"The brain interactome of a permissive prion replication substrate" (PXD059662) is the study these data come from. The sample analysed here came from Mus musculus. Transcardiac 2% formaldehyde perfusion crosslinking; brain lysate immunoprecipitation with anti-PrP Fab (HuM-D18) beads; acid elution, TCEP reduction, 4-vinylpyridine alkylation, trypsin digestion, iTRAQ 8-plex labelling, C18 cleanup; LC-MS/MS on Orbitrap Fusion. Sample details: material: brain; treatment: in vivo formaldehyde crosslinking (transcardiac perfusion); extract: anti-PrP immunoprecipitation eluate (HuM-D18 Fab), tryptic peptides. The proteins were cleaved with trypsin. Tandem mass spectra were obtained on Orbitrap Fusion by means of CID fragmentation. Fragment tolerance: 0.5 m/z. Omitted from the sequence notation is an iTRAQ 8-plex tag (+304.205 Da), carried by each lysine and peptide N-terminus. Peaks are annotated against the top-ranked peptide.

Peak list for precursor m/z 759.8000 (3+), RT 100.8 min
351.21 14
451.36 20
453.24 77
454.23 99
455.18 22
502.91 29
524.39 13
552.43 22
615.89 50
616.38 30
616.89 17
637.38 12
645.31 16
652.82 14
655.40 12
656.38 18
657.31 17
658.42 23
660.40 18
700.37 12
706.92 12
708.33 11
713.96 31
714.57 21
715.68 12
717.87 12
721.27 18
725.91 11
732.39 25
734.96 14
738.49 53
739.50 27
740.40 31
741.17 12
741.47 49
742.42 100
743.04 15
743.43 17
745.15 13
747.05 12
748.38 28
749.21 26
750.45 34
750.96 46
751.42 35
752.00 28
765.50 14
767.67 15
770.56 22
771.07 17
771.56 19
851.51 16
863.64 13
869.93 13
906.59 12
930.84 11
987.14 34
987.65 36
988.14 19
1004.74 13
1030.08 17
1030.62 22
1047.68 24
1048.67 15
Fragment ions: 451.36 y1 +K; 552.43 y2 +T; 738.49 y3 +W; 851.51 y4 +L; 1047.68 y6 +PV; 524.39 y6++; 637.38 y8++ +PE; 742.42 y10++ +PL; 1004.74 b4; 502.91 b4++; 615.89 b6++ +PE; 713.96 b8++ +PV; 770.56 b9++ +L; 987.65 b4-NH3; 863.64 b10++ or a3; 739.50 y3 isotope; 1048.67 y6 isotope
Putative peptide: GKPLPEPVLWTK (confidence 99%)
PTMs: only the fixed ones
Theoretical neutral mass: 2276.4025 Da
Precursor mass error: -10.7 ppm
Share of listed intensity explained: 32%
Protein: Cell adhesion molecule 2 (Cadm2, Q8BLQ9)
Species: Mus musculus
Neutral mass: 2276.378 Da
Order not shown by the fragments: G1-K2, P3-L4, P5-E6, P7-V8